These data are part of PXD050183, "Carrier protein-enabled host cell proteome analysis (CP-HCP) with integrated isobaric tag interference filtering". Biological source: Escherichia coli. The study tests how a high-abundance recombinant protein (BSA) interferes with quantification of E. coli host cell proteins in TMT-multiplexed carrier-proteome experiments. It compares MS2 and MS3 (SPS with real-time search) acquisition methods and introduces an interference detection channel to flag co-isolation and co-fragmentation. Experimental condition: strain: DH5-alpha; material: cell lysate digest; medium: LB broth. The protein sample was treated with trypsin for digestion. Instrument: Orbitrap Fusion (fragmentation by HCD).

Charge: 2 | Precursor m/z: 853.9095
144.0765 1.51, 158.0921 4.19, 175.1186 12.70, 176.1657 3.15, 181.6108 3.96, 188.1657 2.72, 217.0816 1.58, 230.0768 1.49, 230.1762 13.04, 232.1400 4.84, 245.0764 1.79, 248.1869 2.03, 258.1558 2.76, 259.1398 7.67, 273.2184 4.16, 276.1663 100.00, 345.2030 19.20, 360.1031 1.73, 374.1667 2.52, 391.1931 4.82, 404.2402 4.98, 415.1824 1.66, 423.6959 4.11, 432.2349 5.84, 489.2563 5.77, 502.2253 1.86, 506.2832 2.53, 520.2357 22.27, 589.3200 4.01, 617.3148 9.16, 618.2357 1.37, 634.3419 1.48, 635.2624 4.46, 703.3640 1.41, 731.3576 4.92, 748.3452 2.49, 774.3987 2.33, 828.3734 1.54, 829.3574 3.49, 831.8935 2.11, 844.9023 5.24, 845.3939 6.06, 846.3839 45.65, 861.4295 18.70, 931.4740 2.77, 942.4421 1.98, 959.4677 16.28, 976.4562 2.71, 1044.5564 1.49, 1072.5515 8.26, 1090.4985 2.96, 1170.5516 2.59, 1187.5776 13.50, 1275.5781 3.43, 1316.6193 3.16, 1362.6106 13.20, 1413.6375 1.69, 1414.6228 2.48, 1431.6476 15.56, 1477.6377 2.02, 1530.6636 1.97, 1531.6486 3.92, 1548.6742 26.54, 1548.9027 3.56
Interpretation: (+229.16)-DSGQNDLIDEDTR
Estimated confidence: 99%
Elemental formula: C65[13C]4H112N19[15N]O30; Monoisotopic mass: 1705.7958 Da; Explained intensity: 81%; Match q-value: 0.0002; Organism: Escherichia coli; Residues the ladder does not order: none
Marked peaks: 158.0921 y1-NH3+; 175.1186 y1+; 217.0816 int. DT; 230.0768 int. ND; 245.0764 int. DE; 258.1558 y2-H2O+; 259.1398 y2-NH3+; 276.1663 y2+; 345.2030 b1+; 360.1031 int. DED; 374.1667 y3-NH3+; 391.1931 y3+; 404.2402 a2+; 432.2349 b2+; 489.2563 b3+; 502.2253 y4-H2O+; 520.2357 y4+; 617.3148 b4+; 618.2357 y5-NH3+; 635.2624 y5+; 731.3576 b5+; 748.3452 y6+; 828.3734 b6-H2O+; 829.3574 b6-NH3+; 844.9023 precursor-H2O++; 845.3939 precursor-NH3++; 846.3839 b6+; 861.4295 y7+; 931.4740 a7+; 942.4421 b7-NH3+; 959.4677 b7+; 976.4562 y8+; 1044.5564 a8+; 1072.5515 b8+; 1090.4985 y9+; 1170.5516 b9-NH3+; 1187.5776 b9+; 1275.5781 y11+; 1316.6193 b10+; 1362.6106 y12+; 1413.6375 b11-H2O+; 1414.6228 b11-NH3+; 1431.6476 b11+